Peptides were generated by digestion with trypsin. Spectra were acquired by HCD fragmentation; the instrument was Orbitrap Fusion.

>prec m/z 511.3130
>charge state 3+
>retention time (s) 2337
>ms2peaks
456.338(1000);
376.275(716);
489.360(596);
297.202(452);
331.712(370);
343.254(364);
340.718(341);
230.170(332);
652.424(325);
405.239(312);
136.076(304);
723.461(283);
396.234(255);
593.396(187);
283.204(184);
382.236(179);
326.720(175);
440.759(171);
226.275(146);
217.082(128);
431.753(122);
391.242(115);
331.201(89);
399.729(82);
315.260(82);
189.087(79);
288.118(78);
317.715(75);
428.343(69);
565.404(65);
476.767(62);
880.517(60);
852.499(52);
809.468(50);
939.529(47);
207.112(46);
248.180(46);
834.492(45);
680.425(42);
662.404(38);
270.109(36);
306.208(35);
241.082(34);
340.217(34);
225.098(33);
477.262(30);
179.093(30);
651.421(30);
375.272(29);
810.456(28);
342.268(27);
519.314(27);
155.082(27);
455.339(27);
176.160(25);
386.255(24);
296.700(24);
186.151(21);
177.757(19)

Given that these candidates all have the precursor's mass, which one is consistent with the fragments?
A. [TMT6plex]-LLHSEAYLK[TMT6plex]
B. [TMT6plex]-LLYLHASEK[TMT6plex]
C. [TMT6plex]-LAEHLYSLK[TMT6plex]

The answer is A. The counts of b and y ions that match are 17 for A, 3 for B and 3 for C.

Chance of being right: 99%
Peak labels: Y immonium at 136.08 | int. SE-CO at 189.09 | int. SE at 217.08 | int. HS at 225.10 | intact tag at 230.17 | int. SEA-H2O at 270.11 | int. SEA at 288.12 | b3^2+ at 297.20 | a1 at 315.26 | y3^2+ at 326.72 | b4-H2O^2+ at 331.71 | b4^2+ at 340.72 | b1 at 343.25 | y1 at 376.28 | b5-H2O^2+ at 396.23 | b5^2+ at 405.24 | a2 at 428.34 | b6-H2O^2+ at 431.75 | b6^2+ at 440.76 | b2 at 456.34 | y2 at 489.36 | a3 at 565.40 | b3 at 593.40 | y3 at 652.42 | b4 at 680.43 | y4 at 723.46 | b5 at 809.47 | y5-H2O at 834.49 | y5 at 852.50 | b6 at 880.52 | y6 at 939.53